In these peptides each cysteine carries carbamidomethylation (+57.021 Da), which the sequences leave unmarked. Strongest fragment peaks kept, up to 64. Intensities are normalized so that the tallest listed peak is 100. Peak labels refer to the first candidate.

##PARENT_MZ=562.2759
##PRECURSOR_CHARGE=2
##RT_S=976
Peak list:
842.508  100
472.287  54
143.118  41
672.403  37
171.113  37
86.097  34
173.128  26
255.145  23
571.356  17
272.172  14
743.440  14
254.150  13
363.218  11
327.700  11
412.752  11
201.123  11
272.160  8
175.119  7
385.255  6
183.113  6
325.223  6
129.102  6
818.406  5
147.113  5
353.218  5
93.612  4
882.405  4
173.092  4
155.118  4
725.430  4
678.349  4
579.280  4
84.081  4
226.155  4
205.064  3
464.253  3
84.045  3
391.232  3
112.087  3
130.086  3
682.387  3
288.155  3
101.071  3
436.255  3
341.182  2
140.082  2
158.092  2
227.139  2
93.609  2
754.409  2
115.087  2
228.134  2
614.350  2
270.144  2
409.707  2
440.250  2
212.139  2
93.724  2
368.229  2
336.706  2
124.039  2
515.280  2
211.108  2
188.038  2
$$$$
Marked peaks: y1 147.113 | y4 464.253 | y5 579.280 | y6 678.349 | y8 882.405 | y1-H2O 129.102 | y1-NH3 130.086 | y5-CH4SO 515.280 | y6-CH4SO 614.350 | y8-CH4SO 818.406 | a2 101.071 | imm K-NH3 84.081 | imm L/I 86.097
Hits:
- AGLGM[Oxidation]VDGM[Oxidation]LK, 90%
Modified residues: oxidation on M5 and oxidation on M9
Theoretical neutral mass: 1122.5413 Da
Error: -3.6 ppm
Cleavages seen: 5 of 10
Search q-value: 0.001
Protein's organism: Acetivibrio thermocellus
Observed mass: 1122.537 Da

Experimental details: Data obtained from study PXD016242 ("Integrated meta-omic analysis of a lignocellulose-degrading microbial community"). Sample details: organism: SEM1b microbial consortium (Ruminiclostridium thermocellum, Coprothermobacter proteolyticus, Methanothermobacter thermautotrophicus and others); material: cells from culture; medium: spruce cellulose medium; time: 13 h. Cleaved with trypsin. Instrument: Q Exactive; fragmentation: HCD.